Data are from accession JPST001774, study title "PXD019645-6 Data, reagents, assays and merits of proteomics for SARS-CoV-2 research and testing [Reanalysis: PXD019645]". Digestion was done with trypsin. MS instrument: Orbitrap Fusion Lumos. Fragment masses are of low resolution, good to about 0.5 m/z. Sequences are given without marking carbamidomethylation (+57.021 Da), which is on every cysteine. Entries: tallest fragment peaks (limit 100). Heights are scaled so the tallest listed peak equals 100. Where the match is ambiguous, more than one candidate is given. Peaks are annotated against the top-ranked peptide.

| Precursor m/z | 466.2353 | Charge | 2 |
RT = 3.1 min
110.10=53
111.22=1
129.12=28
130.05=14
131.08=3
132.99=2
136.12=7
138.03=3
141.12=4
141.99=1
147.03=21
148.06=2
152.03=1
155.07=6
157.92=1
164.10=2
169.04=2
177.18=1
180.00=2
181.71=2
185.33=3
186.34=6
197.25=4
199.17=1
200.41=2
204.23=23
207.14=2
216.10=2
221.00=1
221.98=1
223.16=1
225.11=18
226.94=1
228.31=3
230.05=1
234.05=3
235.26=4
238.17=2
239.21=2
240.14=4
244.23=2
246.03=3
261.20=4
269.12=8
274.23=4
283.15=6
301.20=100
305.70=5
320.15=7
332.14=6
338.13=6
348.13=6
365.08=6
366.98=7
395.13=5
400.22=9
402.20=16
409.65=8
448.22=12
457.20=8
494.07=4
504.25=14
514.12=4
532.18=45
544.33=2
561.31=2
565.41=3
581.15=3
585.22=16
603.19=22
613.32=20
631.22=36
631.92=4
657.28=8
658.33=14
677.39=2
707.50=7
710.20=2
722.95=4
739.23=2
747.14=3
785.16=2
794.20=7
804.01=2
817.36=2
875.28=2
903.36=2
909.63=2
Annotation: 147.03 y1, 204.23 y2, 301.20 y3, 400.22 y4, 707.50 y7, 225.11 b2, 532.18 b5, 631.22 b6, 129.12 y1-H2O, 283.15 y3-H2O, 514.12 b5-H2O, 613.32 b6-H2O, 504.25 a5, 457.20 precursor-H2O++, 136.12 immonium Y
Peptide call: HSSGYVPGK [firm, 99%]
PTMs: none
Formula: C41H62N12O13
Mass error: +0.1 ppm
Share of listed intensity explained: 49%
Bonds covered: 5 of 8
Precursor neutral mass: 930.456 Da
Order not fixed by the main ion series: H1-S2, S3-Y5